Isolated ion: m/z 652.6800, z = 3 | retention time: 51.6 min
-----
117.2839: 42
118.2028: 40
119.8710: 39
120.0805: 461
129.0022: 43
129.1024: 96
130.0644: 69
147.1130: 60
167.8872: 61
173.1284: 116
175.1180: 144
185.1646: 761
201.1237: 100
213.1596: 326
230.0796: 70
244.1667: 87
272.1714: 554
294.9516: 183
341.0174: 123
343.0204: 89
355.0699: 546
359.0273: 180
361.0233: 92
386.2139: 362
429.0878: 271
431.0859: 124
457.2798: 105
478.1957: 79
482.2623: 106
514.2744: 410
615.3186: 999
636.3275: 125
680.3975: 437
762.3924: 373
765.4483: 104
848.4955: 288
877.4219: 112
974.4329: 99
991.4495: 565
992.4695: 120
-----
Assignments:
175.1180,y1
272.1714,y2
386.2139,y3
514.2744,y4
615.3186,y5
762.3924,y6
877.4219,y7
991.4495,y8
213.1596,b2
482.2623,b5
765.4483,b8
974.4329,y8-NH3
848.4955,b9-H2O
185.1646,a2
173.1284,int(TV-CO)
201.1237,int(TV)
478.1957,int(NDFT)
120.0805,immonium F
Hits:
1) VIGPDGLITVNDFTQNPR: 50%
2) VIGPDGIITVNDFTQNPR: 50%
The I/L forms fit the peaks equally well.
Observed mass: 1955.018 Da

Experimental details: Sample organism: Homo sapiens. For these spectra the fragmentation method was HCD.